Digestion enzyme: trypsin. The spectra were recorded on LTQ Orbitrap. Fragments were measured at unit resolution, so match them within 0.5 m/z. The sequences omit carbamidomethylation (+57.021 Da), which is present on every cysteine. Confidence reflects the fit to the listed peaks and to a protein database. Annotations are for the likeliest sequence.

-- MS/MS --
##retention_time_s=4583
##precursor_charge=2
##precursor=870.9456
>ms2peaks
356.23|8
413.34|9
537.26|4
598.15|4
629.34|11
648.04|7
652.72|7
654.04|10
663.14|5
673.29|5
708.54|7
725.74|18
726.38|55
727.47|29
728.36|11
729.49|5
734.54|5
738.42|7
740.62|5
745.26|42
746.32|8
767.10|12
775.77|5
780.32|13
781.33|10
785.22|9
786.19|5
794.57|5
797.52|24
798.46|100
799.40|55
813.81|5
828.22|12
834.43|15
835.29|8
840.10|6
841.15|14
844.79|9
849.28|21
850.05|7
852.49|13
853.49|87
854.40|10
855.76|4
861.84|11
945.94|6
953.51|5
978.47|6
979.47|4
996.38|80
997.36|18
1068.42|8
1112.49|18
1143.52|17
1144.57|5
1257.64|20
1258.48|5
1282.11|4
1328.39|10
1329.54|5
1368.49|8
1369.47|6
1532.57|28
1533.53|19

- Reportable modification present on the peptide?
  Yes, this peptide carries a heavy SILAC label on K15.

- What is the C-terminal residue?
  Residue: lysine (K).

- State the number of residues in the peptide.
  Length: 15 residues.

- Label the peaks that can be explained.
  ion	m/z
b3	356.23
y3	413.34
b5	598.15
y5	629.34
y6	728.36
y6 M+1	729.49
b6	745.26
b6 M+1	746.32
y13++	767.10
precursor-H2O++	861.84
y9-H2O	978.47
y9	996.38
y9 M+1	997.36
b10	1112.49
y10	1143.52
y10 M+1	1144.57
y11	1257.64
y11 M+1	1258.48
b12	1328.39
b12 M+1	1329.54
y13	1532.57
y13 M+1	1533.53

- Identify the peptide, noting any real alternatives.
  AHFQNFPNGVTDFIK[Label:13C(6)]
Certainty: 0.99